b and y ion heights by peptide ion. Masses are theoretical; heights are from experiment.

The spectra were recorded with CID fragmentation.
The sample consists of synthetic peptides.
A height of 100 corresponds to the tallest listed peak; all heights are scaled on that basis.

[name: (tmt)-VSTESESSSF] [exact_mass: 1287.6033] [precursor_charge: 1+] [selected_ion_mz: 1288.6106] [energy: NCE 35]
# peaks
416.271|18 <b2>
517.318|22 <b3>
556.225|1 <y5>
643.257|1 <y6>
646.361|89 <b4>
733.393|41 <b5>
862.436|100 <b6>
873.347|1 <y8>
949.468|53 <b7>
960.379|2 <y9>
1036.500|30 <b8>
1123.532|18 <b9>
END

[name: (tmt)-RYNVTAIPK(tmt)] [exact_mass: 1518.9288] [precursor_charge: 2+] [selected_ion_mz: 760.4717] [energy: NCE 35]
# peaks
376.276|9 <y1>
386.271|6 <b1>
467.769|2 <b6++>
473.328|100 <y2>
524.311|3 <b7++>
549.335|1 <b2>
567.840|1 <y8++>
572.837|2 <b8++>
586.413|7 <y3>
657.450|4 <y4>
663.378|3 <b3>
857.566|2 <y6>
863.494|2 <b5>
934.531|11 <b6>
971.609|2 <y7>
1047.615|66 <b7>
1134.672|7 <y8>
1144.668|2 <b8>
END

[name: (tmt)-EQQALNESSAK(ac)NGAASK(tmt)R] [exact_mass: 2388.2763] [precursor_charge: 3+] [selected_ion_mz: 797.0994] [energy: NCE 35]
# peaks
266.692|2 <y2++>
310.208|4 <y3++>
359.213|30 <b1>
381.245|8 <y5++>
409.756|65 <y6++>
466.777|10 <y7++>
487.271|32 <b2>
532.377|8 <y2>
551.830|29 <y8++>
587.349|44 <y9++>
615.330|50 <b3>
619.409|21 <y3>
630.865|26 <y10++>
674.381|100 <y11++>
686.367|75 <b4>
690.446|29 <y4>
729.375|48 <b11++>
738.902|37 <y12++>
761.483|82 <y5>
786.397|27 <b12++>
799.451|13 <b5>
814.908|23 <b13++>
818.505|34 <y6>
850.426|6 <b14++>
852.466|37 <y14++>
885.945|20 <b15++>
887.984|64 <y15++>
913.494|46 <b6>
929.461|4 <b16++>
932.547|44 <y7>
952.013|38 <y16++>
1016.043|64 <y17++>
1042.537|46 <b7>
1102.653|30 <y8>
1108.090|75 <b17++>
1129.569|22 <b8>
1173.690|15 <y9>
1216.601|9 <b9>
1260.722|9 <y10>
1287.638|12 <b10>
1347.754|11 <y11>
1457.743|9 <b11>
1476.797|5 <y12>
1571.786|3 <b12>
1590.840|6 <y13>
1699.845|2 <b14>
1703.924|2 <y14>
1770.882|4 <b15>
1857.914|2 <b16>
END

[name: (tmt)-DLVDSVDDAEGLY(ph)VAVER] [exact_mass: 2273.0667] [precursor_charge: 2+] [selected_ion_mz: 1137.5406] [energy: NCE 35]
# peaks
345.197|2 <b1>
458.281|4 <b2>
474.267|2 <y4>
557.350|4 <b3>
573.336|2 <y5>
672.377|16 <b4>
708.806|1 <y12++>
758.340|2 <y13++>
759.409|3 <b5>
801.856|1 <y14++>
816.365|3 <y6>
858.477|4 <b6>
859.369|2 <y15++>
908.904|3 <y16++>
929.449|2 <y7>
965.446|2 <y17++>
973.504|11 <b7>
986.471|9 <y8>
1088.531|100 <b8>
1115.513|9 <y9>
1159.568|2 <b9>
1186.550|15 <y10>
1288.611|6 <b10>
1301.577|9 <y11>
1345.632|1 <b11>
1416.604|3 <y12>
1458.716|2 <b12>
1515.673|2 <y13>
1602.705|10 <y14>
1701.746|1 <b13>
1717.732|3 <y15>
1800.814|2 <b14>
1816.800|1 <y16>
1929.884|2 <y17>
END

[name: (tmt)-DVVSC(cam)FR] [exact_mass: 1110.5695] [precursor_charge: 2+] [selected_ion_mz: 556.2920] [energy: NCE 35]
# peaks
175.119|25 <y1>
322.187|15 <y2>
345.197|91 <b1>
444.266|58 <b2>
482.218|9 <y3>
543.334|85 <b3>
569.250|28 <y4>
630.366|38 <b4>
668.318|57 <y5>
767.387|100 <y6>
790.397|82 <b5>
937.465|48 <b6>
END

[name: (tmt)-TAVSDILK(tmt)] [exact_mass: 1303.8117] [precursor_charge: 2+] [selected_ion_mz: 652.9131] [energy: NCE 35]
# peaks
331.218|15 <b1>
359.239|2 <y4++>
376.276|34 <y1>
402.255|31 <b2>
402.755|3 <y5++>
489.360|28 <y2>
501.323|33 <b3>
588.355|12 <b4>
602.444|86 <y3>
703.382|100 <b5>
717.471|13 <y4>
804.503|54 <y5>
816.466|24 <b6>
903.571|23 <y6>
929.551|23 <b7>
974.608|25 <y7>
END

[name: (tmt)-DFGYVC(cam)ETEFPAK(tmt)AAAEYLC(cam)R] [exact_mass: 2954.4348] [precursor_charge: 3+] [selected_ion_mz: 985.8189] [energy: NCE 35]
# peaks
335.150|1 <y2>
345.197|15 <b1>
406.192|3 <y6++>
441.711|1 <y7++>
448.234|3 <y3>
492.266|10 <b2>
549.287|11 <b3>
611.297|30 <y4>
655.858|10 <y9++>
691.377|3 <y10++>
712.350|33 <b4>
740.340|54 <y5>
811.377|52 <y6>
813.437|52 <y12++>
877.958|7 <y13++>
882.414|18 <y7>
928.482|45 <y14++>
953.451|100 <y8>
971.449|22 <b6>
993.004|1 <y15++>
1002.003|21 <b13++>
1037.521|15 <b14++>
1073.040|27 <b15++>
1100.492|22 <b7>
1108.559|16 <b16++>
1122.553|24 <y17++>
1173.080|49 <b17++>
1201.540|8 <b8>
1204.085|11 <y18++>
1232.596|26 <y19++>
1254.611|20 <b18++>
1306.130|36 <y20++>
1310.709|18 <y9>
1330.582|43 <b9>
1381.746|9 <y10>
1391.169|20 <b20++>
1477.651|27 <b10>
1478.799|51 <y11>
1574.703|2 <b11>
1625.867|7 <y12>
1645.741|2 <b12>
1855.957|2 <y14>
END